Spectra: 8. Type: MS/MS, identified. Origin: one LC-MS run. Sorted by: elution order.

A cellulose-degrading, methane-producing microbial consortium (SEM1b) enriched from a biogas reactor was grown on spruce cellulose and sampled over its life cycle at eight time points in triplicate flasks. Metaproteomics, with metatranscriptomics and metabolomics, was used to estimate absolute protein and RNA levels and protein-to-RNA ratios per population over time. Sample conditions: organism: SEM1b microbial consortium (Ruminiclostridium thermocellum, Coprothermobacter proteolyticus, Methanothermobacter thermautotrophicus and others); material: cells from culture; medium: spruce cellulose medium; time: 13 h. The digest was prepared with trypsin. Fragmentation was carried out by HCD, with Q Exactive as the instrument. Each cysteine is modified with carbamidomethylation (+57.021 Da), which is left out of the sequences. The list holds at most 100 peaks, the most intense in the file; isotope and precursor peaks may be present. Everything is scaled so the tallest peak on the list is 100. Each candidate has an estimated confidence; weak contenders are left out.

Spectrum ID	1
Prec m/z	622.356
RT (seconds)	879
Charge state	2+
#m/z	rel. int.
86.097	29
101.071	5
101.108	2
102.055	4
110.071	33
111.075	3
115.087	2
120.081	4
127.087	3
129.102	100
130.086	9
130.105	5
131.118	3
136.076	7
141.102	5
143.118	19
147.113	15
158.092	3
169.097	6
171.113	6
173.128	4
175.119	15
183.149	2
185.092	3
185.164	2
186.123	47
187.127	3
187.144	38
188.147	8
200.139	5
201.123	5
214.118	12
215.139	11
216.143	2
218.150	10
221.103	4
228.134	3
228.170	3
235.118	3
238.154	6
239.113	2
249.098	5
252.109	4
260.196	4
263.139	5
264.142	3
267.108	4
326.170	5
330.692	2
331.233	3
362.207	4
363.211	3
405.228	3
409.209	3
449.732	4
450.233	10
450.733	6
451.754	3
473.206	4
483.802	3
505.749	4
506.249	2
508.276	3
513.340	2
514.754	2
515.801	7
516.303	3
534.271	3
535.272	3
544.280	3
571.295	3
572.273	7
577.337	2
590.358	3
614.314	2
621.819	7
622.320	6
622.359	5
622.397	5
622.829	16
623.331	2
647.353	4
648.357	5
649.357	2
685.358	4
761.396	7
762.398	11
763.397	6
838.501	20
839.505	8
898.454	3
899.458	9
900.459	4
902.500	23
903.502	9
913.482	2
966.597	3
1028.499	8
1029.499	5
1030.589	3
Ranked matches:
1) NVKPLDM[Oxidation]VIAK 99%
Protein: Peptidase M24 (Cthe_0541, A3DCU8); Protein positions: 122-132; Species: Acetivibrio thermocellus; Observed mass: 1242.697 Da
Peak identities:
mz,ion
147.113,y1
218.150,y2
331.233,y3
577.337,y5
902.500,y8
451.754,y8++
1030.589,y9
515.801,y9++
214.118,b2
913.482,b8
129.102,y1-H2O
130.086,y1-NH3
200.139,y2-H2O
201.123,y2-NH3
513.340,y5-CH4SO
838.501,y8-CH4SO
966.597,y9-CH4SO
483.802,y9-CH4SO++
186.123,a2
590.358,parent-CH4SO++
622.359,parent++
326.170,int(PLD)
473.206,int(PLDM[Oxidation])
572.273,int(PLDM[Oxidation]V)
685.358,int(PLDM[Oxidation]VI)
86.097,imm(L/I)
101.108,imm(K)
130.105,y1-H2O iso1
187.127,a2 iso1
516.303,y9++ iso1
839.505,y8-CH4SO iso1
903.502,y8 iso1

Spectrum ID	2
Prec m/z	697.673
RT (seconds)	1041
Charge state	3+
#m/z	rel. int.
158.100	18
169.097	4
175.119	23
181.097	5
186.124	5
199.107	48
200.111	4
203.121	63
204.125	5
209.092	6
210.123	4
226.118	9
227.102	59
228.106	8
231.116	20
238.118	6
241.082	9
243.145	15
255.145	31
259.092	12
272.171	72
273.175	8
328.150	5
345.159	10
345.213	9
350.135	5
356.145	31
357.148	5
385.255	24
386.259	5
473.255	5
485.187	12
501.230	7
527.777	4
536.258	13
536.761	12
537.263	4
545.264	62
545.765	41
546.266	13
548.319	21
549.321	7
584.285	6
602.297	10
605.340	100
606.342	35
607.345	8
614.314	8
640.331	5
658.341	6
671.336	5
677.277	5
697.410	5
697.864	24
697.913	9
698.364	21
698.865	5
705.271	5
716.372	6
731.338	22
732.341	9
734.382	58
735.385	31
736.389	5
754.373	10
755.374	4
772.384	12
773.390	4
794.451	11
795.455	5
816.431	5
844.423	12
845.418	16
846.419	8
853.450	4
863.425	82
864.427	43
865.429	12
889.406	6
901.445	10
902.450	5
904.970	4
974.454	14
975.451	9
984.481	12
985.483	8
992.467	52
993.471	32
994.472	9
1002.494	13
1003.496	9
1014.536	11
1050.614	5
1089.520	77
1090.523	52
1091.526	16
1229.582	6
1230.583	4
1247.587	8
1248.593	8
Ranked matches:
1) MVNKEEIGTPEEEGYIPR 99%
Protein: Glycine reductase complex component B subunit gamma (Selenoprotein PB gamma) (COPRO5265_0224, B5Y746); Protein positions: 156-173; Species: Coprothermobacter proteolyticus; Observed mass: 2089.997 Da
Peak identities:
mz,ion
175.119,y1
272.171,y2
385.255,y3
548.319,y4
605.340,y5
734.382,y6
863.425,y7
992.467,y8
1089.520,y9
545.264,y9++
1247.587,y11
231.116,b2
345.159,b3
473.255,b4
602.297,b5
731.338,b6
844.423,b7
901.445,b8
1002.494,b9
255.145,y2-NH3
716.372,y6-H2O
845.418,y7-H2O
974.454,y8-H2O
536.258,y9-H2O++
1229.582,y11-H2O
584.285,b5-H2O
984.481,b9-H2O
203.121,a2
816.431,a7
181.097,int(TP-H2O)
199.107,int(TP)
209.092,int(PE-H2O)
227.102,int(PE)
241.082,int(EE-H2O)
243.145,int(NK)
259.092,int(EE)
328.150,int(TPE)
350.135,int(EGY)
356.145,int(PEE)
485.187,int(PEEE)
501.230,int(NKEE)
705.271,int(PEEEGY)
200.111,int(TP) iso1
204.125,a2 iso1
228.106,int(PE) iso1
273.175,y2 iso1
357.148,int(PEE) iso1
386.259,y3 iso1
536.761,y9-H2O++ iso1
537.263,y9-H2O++ iso2
545.765,y9++ iso1
546.266,y9++ iso2
549.321,y4 iso1
606.342,y5 iso1
607.345,y5 iso2
732.341,b6 iso1
735.385,y6 iso1
736.389,y6 iso2
846.419,y7-H2O iso1
864.427,y7 iso1
865.429,y7 iso2
902.450,b8 iso1
975.451,y8-H2O iso1
985.483,b9-H2O iso1
993.471,y8 iso1
994.472,y8 iso2
1003.496,b9 iso1
1090.523,y9 iso1
1091.526,y9 iso2
1230.583,y11-H2O iso1
1248.593,y11 iso1

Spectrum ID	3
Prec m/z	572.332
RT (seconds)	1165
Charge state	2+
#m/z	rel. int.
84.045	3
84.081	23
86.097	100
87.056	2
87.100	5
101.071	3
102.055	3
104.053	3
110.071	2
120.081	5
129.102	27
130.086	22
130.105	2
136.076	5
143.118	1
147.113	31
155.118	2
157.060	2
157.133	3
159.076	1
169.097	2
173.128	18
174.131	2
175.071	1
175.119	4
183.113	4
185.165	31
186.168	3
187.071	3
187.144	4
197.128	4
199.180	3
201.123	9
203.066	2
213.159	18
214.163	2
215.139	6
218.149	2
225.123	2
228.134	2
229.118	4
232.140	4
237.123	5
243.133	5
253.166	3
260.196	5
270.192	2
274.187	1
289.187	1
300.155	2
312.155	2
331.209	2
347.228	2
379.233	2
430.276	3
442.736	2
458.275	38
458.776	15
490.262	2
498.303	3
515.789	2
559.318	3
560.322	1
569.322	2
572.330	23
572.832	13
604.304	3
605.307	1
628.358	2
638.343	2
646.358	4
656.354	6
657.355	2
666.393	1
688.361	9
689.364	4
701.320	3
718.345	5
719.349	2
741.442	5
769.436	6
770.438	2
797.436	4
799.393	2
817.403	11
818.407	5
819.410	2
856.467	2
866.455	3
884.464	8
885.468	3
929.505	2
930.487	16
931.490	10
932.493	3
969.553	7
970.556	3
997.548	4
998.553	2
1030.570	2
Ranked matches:
1) IDLRPAMSLK 99%
Protein: Alanine racemase (Cthe_2697, A3DIW7); Protein positions: 244-253; Species: Acetivibrio thermocellus; Observed mass: 1142.649 Da
Peak identities:
mz,ion
147.113,y1
260.196,y2
347.228,y3
646.358,y6
458.275,y8++
1030.570,y9
515.789,y9++
229.118,b2
498.303,b4
666.393,b6
797.436,b7
884.464,b8
442.736,b8++
997.548,b9
129.102,y1-H2O
130.086,y1-NH3
866.455,b8-H2O
201.123,a2
769.436,a7
856.467,a8
969.553,a9
572.330,parent++
169.097,int(PA)
270.192,int(LR)
84.081,imm(K-NH3)
86.097,imm(L/I)
104.053,imm(M)
87.100,imm(L/I) iso1
130.105,y1-H2O iso1
458.776,y8++ iso1
572.832,parent++ iso1
770.438,a7 iso1
885.468,b8 iso1
970.556,a9 iso1
998.553,b9 iso1

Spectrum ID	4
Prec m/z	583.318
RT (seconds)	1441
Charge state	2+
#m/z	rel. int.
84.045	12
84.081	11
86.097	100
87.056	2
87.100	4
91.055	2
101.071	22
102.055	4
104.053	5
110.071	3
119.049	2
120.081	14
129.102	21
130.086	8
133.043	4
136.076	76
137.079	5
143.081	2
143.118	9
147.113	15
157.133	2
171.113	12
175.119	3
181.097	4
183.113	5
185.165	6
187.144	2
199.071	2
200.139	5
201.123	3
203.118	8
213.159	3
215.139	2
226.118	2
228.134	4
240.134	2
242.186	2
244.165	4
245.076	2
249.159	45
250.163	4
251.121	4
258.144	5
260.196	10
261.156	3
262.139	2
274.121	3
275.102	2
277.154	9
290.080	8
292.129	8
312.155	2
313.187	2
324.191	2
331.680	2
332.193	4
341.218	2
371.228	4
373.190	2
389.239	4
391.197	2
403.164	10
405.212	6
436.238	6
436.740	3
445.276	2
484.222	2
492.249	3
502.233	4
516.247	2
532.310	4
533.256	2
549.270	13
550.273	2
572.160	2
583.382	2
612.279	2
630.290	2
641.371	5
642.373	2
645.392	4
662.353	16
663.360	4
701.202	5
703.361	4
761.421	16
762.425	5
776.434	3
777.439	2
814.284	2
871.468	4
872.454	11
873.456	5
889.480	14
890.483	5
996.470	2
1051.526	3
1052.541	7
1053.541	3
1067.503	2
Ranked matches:
1) LYQVLCEIK 99%
Protein: CRISPR-associated protein, TM1812 family (Cthe_3215, A3DKD1); Protein positions: 241-249; Species: Acetivibrio thermocellus; Observed mass: 1164.621 Da
Peak identities:
mz,ion
147.113,y1
260.196,y2
389.239,y3
549.270,y4
662.353,y5
331.680,y5++
761.421,y6
889.480,y7
1052.541,y8
277.154,b2
405.212,b3
129.102,y1-H2O
130.086,y1-NH3
242.186,y2-H2O
371.228,y3-H2O
871.468,y7-H2O
872.454,y7-NH3
436.238,y7-H2O++
249.159,a2
185.165,int(VL-CO)
200.139,int(QV-CO)
213.159,int(VL)
228.134,int(QV)
274.121,int(LC)
290.080,int(CE)
292.129,int(YQ)
341.218,int(QVL)
373.190,int(VLC)
391.197,int(YQV)
403.164,int(LCE)
502.233,int(VLCE)
516.247,int(LCEI)
84.045,imm(E-H2O)
84.081,imm(K-NH3)
86.097,imm(L/I)
101.071,imm(Q)
102.055,imm(E)
133.043,imm(C(cam))
136.076,imm(Y)
87.100,imm(L/I) iso1
137.079,imm(Y) iso1
250.163,a2 iso1
436.740,y7-H2O++ iso1
550.273,y4 iso1
663.360,y5 iso1
762.425,y6 iso1
873.456,y7-NH3 iso1
890.483,y7 iso1
1053.541,y8 iso1

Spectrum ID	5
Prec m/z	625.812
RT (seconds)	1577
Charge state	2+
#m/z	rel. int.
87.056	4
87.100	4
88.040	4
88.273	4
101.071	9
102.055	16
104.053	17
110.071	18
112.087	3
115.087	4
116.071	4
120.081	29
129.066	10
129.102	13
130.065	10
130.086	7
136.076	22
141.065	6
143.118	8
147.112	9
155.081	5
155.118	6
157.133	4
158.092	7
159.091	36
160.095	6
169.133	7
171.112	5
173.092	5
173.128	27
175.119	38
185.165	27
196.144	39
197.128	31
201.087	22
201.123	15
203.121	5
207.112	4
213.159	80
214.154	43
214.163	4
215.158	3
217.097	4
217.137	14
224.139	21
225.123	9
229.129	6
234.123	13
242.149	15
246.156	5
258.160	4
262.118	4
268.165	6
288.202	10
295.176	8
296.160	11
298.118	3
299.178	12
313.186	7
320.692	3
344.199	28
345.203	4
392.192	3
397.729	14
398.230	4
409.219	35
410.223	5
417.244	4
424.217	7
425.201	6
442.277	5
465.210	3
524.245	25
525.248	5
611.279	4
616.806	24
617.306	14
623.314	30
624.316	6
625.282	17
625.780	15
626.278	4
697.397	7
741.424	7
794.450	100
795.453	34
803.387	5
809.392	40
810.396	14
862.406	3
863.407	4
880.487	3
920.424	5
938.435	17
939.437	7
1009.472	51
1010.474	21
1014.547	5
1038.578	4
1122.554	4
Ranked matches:
1) QLAEWVDYAR 99%
Protein: LL-diaminopimelate aminotransferase (dapL, O26158); Protein positions: 197-206; Species: Methanothermobacter thermautotrophicus; Observed mass: 1249.609 Da
Peak identities:
mz,ion
175.119,y1
246.156,y2
409.219,y3
524.245,y4
623.314,y5
809.392,y6
938.435,y7
1009.472,y8
1122.554,y9
242.149,b2
313.186,b3
158.092,y1-NH3
229.129,y2-NH3
392.192,y3-NH3
920.424,y7-H2O
224.139,b2-H2O
225.123,b2-NH3
295.176,b3-H2O
296.160,b3-NH3
424.217,b4-H2O
425.201,b4-NH3
611.279,b5-NH3
101.071,a1
214.154,a2
616.806,parent-H2O++
88.040,imm(D)
102.055,imm(E)
112.087,imm(R-NH3)
136.076,imm(Y)
159.091,imm(W)
160.095,imm(W) iso1
215.158,a2 iso1
410.223,y3 iso1
525.248,y4 iso1
617.306,parent-H2O++ iso1
624.316,y5 iso1
810.396,y6 iso1
939.437,y7 iso1
1010.474,y8 iso1

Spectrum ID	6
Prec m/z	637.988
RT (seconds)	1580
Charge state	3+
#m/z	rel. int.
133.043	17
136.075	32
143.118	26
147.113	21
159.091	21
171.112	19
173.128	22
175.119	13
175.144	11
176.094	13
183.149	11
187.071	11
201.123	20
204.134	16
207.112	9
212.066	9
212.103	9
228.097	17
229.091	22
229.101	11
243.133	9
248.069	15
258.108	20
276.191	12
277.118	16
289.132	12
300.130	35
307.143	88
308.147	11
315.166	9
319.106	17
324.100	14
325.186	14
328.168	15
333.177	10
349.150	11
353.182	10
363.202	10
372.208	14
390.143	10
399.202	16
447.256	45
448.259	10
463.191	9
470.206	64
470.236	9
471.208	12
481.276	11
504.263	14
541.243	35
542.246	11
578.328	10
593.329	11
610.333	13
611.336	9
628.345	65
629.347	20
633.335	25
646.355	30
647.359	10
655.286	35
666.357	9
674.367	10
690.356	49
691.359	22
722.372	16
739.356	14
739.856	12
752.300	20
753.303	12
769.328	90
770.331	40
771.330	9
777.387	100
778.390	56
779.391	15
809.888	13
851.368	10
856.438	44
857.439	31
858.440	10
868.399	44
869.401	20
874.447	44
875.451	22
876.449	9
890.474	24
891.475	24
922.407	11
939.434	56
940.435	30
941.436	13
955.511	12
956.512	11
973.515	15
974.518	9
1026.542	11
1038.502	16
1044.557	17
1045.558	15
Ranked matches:
1) EGALKFPMVAVNNAYCK 99%
Protein: Adenosylhomocysteinase (ahcY, A3DEQ3); Protein positions: 163-179; Species: Acetivibrio thermocellus; Observed mass: 1910.942 Da
Peak identities:
mz,ion
147.113,y1
307.143,y2
470.206,y3
541.243,y4
655.286,y5
769.328,y6
868.399,y7
939.434,y8
1038.502,y9
187.071,b2
258.108,b3
646.355,b6
372.208,b7++
874.447,b8
973.515,b9
1044.557,b10
289.132,y2-H2O
752.300,y6-NH3
851.368,y7-NH3
922.407,y8-NH3
353.182,b4-H2O
481.276,b5-H2O
628.345,b6-H2O
315.166,b6-NH3++
363.202,b7-H2O++
856.438,b8-H2O
955.511,b9-H2O
1026.542,b10-H2O
143.118,int(VA-CO)
171.112,int(VA)
229.091,int(NN)
229.101,int(PM)
300.130,int(NNA)
324.100,int(YC)
328.168,int(PMV)
349.150,int(NAY)
463.191,int(NNAY)
504.263,int(KFPM)
133.043,imm(C(cam))
136.075,imm(Y)
308.147,y2 iso1
471.208,y3 iso1
542.246,y4 iso1
629.347,b6-H2O iso1
647.359,b6 iso1
753.303,y6-NH3 iso1
770.331,y6 iso1
771.330,y6 iso2
857.439,b8-H2O iso1
858.440,b8-H2O iso2
869.401,y7 iso1
875.451,b8 iso1
876.449,b8 iso2
940.435,y8 iso1
941.436,y8 iso2
956.512,b9-H2O iso1
974.518,b9 iso1
1045.558,b10 iso1

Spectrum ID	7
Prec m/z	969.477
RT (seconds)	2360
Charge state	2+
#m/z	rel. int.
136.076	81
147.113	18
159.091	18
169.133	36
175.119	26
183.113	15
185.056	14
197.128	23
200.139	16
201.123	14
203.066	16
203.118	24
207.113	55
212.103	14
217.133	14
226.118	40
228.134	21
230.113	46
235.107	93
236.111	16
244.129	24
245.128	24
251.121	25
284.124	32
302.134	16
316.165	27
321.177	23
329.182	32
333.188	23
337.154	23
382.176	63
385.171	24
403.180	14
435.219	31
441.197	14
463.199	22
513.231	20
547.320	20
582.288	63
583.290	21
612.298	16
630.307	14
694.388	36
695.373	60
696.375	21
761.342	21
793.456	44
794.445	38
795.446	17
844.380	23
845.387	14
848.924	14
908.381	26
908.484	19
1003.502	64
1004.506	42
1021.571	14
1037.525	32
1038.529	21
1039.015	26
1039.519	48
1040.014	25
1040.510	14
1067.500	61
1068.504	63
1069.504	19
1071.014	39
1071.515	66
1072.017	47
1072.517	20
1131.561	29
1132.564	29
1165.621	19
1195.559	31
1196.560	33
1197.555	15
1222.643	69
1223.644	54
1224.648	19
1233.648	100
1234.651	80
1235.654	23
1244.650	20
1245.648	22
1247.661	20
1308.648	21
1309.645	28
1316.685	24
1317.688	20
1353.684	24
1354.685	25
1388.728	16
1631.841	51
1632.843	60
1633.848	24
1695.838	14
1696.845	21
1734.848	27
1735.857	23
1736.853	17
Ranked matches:
1) DSVTQVLGAPAGFAQMM[Oxidation]AK 85%
2) DSVTQVLGAPAGFAQM[Oxidation]MAK 5%
Same sequence; the site is what is uncertain.
Protein: 5,10-methenyltetrahydromethanopterin hydrogenase (hmd, Q50758); Protein positions: 271-289; Species: Methanothermobacter thermautotrophicus; Observed mass: 1936.939 Da
Peak identities for the first candidate:
mz,ion
147.113,y1
1067.500,y10
1195.559,y12
1308.648,y13
203.066,b2
302.134,b3
403.180,b4
630.307,b6
200.139,y2-H2O
201.123,y2-NH3
1003.502,y10-CH4SO
1131.561,y12-CH4SO
1244.650,y13-CH4SO
185.056,b2-H2O
284.124,b3-H2O
385.171,b4-H2O
513.231,b5-H2O
612.298,b6-H2O
1004.506,y10-CH4SO iso1
1068.504,y10 iso1
1069.504,y10 iso2
1132.564,y12-CH4SO iso1
1196.560,y12 iso1
1197.555,y12 iso2
1245.648,y13-CH4SO iso1
1309.645,y13 iso1

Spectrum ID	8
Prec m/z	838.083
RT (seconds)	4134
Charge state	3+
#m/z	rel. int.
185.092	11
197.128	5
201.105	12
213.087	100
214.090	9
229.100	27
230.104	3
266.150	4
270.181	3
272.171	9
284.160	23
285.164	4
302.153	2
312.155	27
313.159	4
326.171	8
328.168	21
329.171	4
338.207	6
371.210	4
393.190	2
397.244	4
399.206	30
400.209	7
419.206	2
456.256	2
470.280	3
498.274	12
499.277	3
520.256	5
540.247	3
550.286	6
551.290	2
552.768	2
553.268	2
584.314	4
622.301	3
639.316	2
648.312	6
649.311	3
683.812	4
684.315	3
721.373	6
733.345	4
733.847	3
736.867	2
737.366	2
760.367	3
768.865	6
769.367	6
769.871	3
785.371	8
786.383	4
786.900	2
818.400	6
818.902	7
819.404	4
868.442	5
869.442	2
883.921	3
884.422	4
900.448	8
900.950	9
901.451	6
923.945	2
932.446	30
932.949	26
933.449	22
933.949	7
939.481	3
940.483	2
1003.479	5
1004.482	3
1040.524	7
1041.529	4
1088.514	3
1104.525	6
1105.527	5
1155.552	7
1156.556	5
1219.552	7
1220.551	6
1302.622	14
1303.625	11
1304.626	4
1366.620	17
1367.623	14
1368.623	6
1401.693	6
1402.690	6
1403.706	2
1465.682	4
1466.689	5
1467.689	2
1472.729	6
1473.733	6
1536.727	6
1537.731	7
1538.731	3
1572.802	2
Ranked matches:
1) [Gln->pyro-Glu]-QILPDVPMVAVFDTAFHQTM[Oxidation]PR 99%
Protein: Acetate kinase (ackA, O52594); Protein positions: 136-157; Species: Acetivibrio thermocellus; Observed mass: 2511.227 Da
Peak identities:
mz,ion
272.171,y2
419.206,y3
520.256,y4
648.312,y5
785.371,y6
393.190,y6++
932.446,y7
1003.479,y8
1104.525,y9
552.768,y9++
1219.552,y10
1366.620,y11
683.812,y11++
1465.682,y12
733.345,y12++
1536.727,y13
768.865,y13++
818.400,y14++
883.921,y15++
338.207,b3
550.286,b5
456.256,y4-CH4SO
584.314,y5-CH4SO
721.373,y6-CH4SO
868.442,y7-CH4SO
939.481,y8-CH4SO
1040.524,y9-CH4SO
1155.552,y10-CH4SO
1302.622,y11-CH4SO
1401.693,y12-CH4SO
1472.729,y13-CH4SO
736.867,y13-CH4SO++
197.128,a2
270.181,int(VAV)
302.153,int(MVA)
312.155,int(PDV)
326.171,int(LPD)
328.168,int(VPM)
399.206,int(PMVA)
498.274,int(PMVAV)
540.247,int(PDVPM)
639.316,int(PDVPMV)
313.159,int(PDV) iso1
329.171,int(VPM) iso1
400.209,int(PMVA) iso1
499.277,int(PMVAV) iso1
551.290,b5 iso1
553.268,y9++ iso1
649.311,y5 iso1
684.315,y11++ iso1
733.847,y12++ iso1
737.366,y13-CH4SO++ iso1
769.367,y13++ iso1
769.871,y13++ iso2
818.902,y14++ iso1
819.404,y14++ iso2
869.442,y7-CH4SO iso1
884.422,y15++ iso1
933.449,y7 iso1
940.483,y8-CH4SO iso1
1004.482,y8 iso1
1041.529,y9-CH4SO iso1
1105.527,y9 iso1
1156.556,y10-CH4SO iso1
1220.551,y10 iso1
1303.625,y11-CH4SO iso1
1304.626,y11-CH4SO iso2
1367.623,y11 iso1
1368.623,y11 iso2
1402.690,y12-CH4SO iso1
1466.689,y12 iso1
1467.689,y12 iso2
1473.733,y13-CH4SO iso1
1537.731,y13 iso1
1538.731,y13 iso2